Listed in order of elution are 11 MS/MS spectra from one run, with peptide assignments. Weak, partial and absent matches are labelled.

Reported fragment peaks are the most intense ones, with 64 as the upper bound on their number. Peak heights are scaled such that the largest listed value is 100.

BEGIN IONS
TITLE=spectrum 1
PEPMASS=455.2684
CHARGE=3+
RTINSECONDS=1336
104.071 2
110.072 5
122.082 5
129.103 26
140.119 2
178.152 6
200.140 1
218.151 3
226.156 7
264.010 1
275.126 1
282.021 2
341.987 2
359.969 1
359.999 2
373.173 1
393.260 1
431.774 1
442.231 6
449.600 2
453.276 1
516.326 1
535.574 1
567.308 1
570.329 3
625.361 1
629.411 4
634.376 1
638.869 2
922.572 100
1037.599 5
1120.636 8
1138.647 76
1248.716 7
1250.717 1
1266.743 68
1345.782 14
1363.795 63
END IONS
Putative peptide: PKTDHRLGKVGR
Confidence in the match: confident
Precursor error: -0.8 ppm | Measured neutral mass: 1362.783 Da | Order not shown by the fragments: G8-R12
Fragment ions:
- y5, 516.326
- y6, 629.411
- y7++, 393.260
- y8, 922.572
- y9, 1037.599
- y10, 1138.647
- y11, 1266.743
- b2, 226.156
- b4, 442.231
- y8-NH3++, 453.276
- y10-H2O, 1120.636
- y11-NH3++, 625.361
- prec, 1363.795
- immonium H, 110.072

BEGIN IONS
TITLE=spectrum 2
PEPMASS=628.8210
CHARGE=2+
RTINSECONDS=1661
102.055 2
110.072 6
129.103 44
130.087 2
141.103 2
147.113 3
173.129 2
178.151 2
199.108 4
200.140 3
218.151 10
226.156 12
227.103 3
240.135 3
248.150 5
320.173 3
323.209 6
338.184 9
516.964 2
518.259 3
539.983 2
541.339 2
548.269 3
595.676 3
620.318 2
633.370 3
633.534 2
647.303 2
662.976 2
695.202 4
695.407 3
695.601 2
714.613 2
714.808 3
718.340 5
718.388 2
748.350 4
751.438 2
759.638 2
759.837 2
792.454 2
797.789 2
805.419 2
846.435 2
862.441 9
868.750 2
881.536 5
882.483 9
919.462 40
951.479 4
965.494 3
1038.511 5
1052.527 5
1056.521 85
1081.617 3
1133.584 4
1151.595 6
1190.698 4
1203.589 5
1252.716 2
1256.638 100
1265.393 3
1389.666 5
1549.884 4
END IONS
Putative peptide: SIHGGSGGRGVSVS
Confidence in the match: confident
Precursor error: +0.4 ppm | Measured neutral mass: 1255.627 Da | Order not shown by the fragments: S1-I2, G7-V11
Fragment ions:
- y8, 718.388
- y9, 805.419
- y10, 862.441
- y11, 919.462
- y12, 1056.521
- b3, 338.184
- b11, 965.494
- b12, 1052.527
- b13, 1151.595
- y12-H2O, 1038.511
- b3-H2O, 320.173
- b12-NH3++, 518.259
- b13-H2O, 1133.584
- a2, 173.129
- prec, 1256.638
- immonium H, 110.072

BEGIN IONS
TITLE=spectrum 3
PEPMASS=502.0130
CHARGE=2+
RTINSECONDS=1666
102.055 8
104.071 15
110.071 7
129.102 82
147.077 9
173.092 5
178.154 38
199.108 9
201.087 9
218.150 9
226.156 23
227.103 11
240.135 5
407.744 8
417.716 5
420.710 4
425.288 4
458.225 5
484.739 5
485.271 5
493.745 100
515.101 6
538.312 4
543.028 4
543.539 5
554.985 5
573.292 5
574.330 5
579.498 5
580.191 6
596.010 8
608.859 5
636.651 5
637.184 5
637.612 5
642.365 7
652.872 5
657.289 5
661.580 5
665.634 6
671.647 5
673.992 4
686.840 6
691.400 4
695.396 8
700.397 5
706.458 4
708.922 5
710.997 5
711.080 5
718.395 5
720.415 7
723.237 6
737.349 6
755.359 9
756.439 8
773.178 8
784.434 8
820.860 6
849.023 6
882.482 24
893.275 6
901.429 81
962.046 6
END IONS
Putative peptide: not identified
Measured neutral mass: 1002.011 Da

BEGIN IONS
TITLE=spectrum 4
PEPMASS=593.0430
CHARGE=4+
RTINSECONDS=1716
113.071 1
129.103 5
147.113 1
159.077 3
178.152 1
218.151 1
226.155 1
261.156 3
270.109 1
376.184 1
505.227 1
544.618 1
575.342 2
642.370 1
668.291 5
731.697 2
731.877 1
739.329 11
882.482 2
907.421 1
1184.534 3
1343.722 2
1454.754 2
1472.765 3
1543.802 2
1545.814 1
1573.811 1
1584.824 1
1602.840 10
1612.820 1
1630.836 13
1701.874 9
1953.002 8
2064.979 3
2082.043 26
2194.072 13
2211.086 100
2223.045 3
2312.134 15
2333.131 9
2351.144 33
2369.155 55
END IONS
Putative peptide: GTEEFERSKRKNPAAYENDK
Confidence in the match: confident
Precursor error: +0.9 ppm | Measured neutral mass: 2368.143 Da | Order not shown by the fragments: F5-N12, P13-A14, N18-D19
Fragment ions:
- y1, 147.113
- y3, 376.184
- y4, 505.227
- y5, 668.291
- y6, 739.329
- y8, 907.421
- y16, 1953.002
- y17, 2082.043
- y18, 2211.086
- y19, 2312.134
- b2, 159.077
- b12++, 731.877
- b14, 1630.836
- b15, 1701.874
- b19, 2223.045
- y1-H2O, 129.103
- y18-NH3, 2194.072
- b3-H2O, 270.109
- b14-H2O, 1612.820
- a14, 1602.840
- prec, 2369.155

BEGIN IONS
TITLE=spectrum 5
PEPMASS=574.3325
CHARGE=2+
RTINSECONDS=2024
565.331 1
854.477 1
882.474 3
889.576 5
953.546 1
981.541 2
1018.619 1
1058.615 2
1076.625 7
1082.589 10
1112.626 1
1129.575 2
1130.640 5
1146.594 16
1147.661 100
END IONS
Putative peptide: EEVLRKFRA
Confidence in the match: fairly confident
Precursor error: -0.4 ppm | Measured neutral mass: 1146.650 Da | Order not shown by the fragments: V3-R8
Fragment ions:
- y7, 889.576
- y8, 1018.619
- b8, 1058.615
- prec-H2O++, 565.331
- prec, 1147.661

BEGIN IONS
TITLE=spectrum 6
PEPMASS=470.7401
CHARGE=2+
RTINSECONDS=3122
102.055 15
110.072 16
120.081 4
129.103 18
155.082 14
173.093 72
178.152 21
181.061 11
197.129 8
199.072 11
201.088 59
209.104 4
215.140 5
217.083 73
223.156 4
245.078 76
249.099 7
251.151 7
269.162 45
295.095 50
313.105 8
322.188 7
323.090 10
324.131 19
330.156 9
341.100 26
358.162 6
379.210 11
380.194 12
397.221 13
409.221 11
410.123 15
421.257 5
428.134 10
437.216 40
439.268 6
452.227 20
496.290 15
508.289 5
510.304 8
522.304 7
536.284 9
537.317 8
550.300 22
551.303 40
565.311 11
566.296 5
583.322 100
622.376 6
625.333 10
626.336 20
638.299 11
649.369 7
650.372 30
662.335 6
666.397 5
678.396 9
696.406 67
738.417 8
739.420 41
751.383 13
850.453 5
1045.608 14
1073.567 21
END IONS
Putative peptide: DEISVQHI
Confidence in the match: fairly confident
Precursor error: -0.5 ppm | Measured neutral mass: 939.466 Da | Order not shown by the fragments: D1-E2, H7-I8
Fragment ions:
- y2, 269.162
- y3, 397.221
- y4, 496.290
- y5, 583.322
- y6, 696.406
- b2, 245.078
- b3, 358.162
- y2-H2O, 251.151
- y3-H2O, 379.210
- y3-NH3, 380.194
- y5-H2O, 565.311
- y5-NH3, 566.296
- y6-H2O, 678.396
- a2, 217.083
- internal SVQH, 452.227
- immonium E, 102.055
- immonium H, 110.072
Likely interfering peptide: AEIDAHLVA (2+), giving b2 201.088, y4 439.268, y5 510.304, y6 625.333, y7 738.417

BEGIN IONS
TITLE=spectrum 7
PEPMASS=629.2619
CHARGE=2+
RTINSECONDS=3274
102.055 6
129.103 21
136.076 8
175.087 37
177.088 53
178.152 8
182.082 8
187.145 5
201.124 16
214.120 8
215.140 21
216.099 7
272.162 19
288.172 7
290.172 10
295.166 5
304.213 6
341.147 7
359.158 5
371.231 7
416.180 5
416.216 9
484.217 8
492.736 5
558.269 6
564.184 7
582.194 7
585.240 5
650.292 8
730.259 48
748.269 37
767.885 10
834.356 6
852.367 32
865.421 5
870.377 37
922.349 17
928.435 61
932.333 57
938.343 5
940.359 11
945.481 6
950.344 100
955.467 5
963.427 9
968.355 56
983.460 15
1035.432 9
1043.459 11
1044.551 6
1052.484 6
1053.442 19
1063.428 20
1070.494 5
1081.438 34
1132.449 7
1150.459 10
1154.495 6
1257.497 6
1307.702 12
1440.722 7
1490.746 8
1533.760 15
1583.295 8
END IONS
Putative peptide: unassigned
Measured neutral mass: 1256.509 Da

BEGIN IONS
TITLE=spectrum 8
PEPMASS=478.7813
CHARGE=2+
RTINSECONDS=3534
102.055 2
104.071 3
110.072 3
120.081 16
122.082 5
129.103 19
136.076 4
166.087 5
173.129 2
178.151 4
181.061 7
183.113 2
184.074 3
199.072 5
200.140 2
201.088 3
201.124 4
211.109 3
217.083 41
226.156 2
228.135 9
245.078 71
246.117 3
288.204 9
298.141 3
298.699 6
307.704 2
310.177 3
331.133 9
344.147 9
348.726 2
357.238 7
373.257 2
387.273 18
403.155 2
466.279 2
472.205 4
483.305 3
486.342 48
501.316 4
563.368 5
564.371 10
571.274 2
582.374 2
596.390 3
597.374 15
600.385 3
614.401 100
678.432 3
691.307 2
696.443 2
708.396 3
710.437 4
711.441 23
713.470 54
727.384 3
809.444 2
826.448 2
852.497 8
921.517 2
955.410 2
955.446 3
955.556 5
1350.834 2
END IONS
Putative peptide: not identified
Measured neutral mass: 955.548 Da

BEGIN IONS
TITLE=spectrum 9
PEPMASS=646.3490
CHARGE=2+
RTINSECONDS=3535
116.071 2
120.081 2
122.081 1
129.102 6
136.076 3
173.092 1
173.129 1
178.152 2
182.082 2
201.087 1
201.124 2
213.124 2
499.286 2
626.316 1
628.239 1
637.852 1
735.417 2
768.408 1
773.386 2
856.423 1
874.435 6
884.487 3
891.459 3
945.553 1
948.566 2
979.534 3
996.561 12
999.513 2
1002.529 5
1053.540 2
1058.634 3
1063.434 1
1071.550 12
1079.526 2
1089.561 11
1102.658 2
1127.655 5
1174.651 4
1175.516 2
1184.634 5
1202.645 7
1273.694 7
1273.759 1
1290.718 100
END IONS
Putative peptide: no peptide assigned
Measured neutral mass: 1290.683 Da

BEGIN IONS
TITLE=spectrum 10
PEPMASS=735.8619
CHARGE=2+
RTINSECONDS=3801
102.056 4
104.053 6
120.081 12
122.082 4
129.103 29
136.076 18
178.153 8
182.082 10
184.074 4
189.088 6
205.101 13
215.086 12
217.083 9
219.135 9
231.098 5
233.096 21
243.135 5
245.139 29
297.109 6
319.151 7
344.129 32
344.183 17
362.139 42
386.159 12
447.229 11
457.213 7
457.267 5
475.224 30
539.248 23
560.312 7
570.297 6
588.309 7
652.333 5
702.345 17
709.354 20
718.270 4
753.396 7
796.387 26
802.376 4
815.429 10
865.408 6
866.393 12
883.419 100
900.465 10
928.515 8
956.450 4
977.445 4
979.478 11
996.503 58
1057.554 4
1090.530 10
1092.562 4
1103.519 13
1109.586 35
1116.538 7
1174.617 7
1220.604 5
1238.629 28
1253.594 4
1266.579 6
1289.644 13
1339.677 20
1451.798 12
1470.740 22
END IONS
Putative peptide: MTELLSSGLKNDY
Confidence in the match: confident
Precursor error: +1.4 ppm | Measured neutral mass: 1469.709 Da | Order not shown by the fragments: K10-N11
Fragment ions:
- y1, 182.082
- y2, 297.109
- y4, 539.248
- y5, 652.333
- y6, 709.354
- y7, 796.387
- y8, 883.419
- y9, 996.503
- y10, 1109.586
- y11, 1238.629
- y12, 1339.677
- b2, 233.096
- b3, 362.139
- b4, 475.224
- b5, 588.309
- b11, 1174.617
- b12, 1289.644
- y8-H2O, 865.408
- y8-NH3, 866.393
- y9-NH3, 979.478
- y10-NH3, 1092.562
- b2-H2O, 215.086
- b3-H2O, 344.129
- b4-H2O, 457.213
- b5-H2O, 570.297
- a2, 205.101
- a4, 447.229
- a5, 560.312
- internal TE, 231.098
- internal EL, 243.135
- internal TEL, 344.183
- internal TELL, 457.267
- immonium E, 102.056
- immonium M, 104.053
- immonium Y, 136.076

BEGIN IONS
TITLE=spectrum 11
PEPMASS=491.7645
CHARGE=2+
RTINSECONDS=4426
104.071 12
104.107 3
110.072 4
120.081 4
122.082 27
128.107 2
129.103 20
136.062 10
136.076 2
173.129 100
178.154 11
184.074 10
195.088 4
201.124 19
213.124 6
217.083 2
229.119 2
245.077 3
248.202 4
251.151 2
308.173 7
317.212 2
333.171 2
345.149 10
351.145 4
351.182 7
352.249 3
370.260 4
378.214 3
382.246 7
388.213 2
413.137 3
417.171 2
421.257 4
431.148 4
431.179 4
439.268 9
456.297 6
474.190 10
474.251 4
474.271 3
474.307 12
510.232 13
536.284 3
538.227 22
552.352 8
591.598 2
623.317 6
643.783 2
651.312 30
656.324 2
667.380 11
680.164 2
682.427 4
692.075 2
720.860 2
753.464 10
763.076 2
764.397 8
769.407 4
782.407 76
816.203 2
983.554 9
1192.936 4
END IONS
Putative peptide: SIDDIGHLI
Confidence in the match: confident
Precursor error: +1.4 ppm | Measured neutral mass: 981.514 Da | Order not shown by the fragments: S1-I2, H7-I9
Fragment ions:
- y3, 382.246
- y4, 439.268
- y5, 552.352
- y6, 667.380
- y7, 782.407
- b2, 201.124
- b4, 431.179
- y4-H2O, 421.257
- y7-H2O, 764.397
- a2, 173.129
- internal GH, 195.088
- internal ID, 229.119
- internal HL, 251.151
- internal IGH, 308.173
- immonium H, 110.072

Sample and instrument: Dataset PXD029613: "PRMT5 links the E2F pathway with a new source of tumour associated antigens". Material from Homo sapiens was analysed. Recorded for this sample: strain: HCT116; material: colon cancer cells. No enzymatic digestion preceded the measurement of these peptides. The spectra were recorded on Orbitrap Fusion Lumos.